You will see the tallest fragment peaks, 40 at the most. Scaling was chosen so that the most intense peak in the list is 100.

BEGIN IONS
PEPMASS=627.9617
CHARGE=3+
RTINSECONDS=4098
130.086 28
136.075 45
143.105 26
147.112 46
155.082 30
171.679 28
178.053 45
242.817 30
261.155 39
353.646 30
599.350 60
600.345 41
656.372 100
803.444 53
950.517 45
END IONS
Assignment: M(ox)GEGTEPDVFFGPLQNK
Confidence in the match: strong
Modifications: oxidation on M1
Molecular formula: C83H124N20O28S
Calculated mass: 1880.8615 Da
Precursor error: +1.0 ppm
Intensity explained: 62%
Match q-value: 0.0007
From protein: aldehyde dehydrogenase (NAD(+)) (ASPBRDRAFT_50012, A0A1L9UZG1)
Residues: 308-324
Precursor neutral mass: 1880.863 Da
Fragment annotation: y1-17 = 130.086 | y1 = 147.112 | GP internal = 155.082 | y2 = 261.155 | y5 = 599.350 | y6 = 656.372 | y7 = 803.444 | y8 = 950.517

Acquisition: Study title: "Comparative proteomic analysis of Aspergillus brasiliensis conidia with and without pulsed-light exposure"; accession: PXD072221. Sample from Aspergillus brasiliensis CBS 101740. Sample details: strain: CBS 101740; material: conidia; treatment: pulsed light; dose: 1.24 J/cm2. Proteins were proteolysed with trypsin. Spectrometer: Q Exactive HF.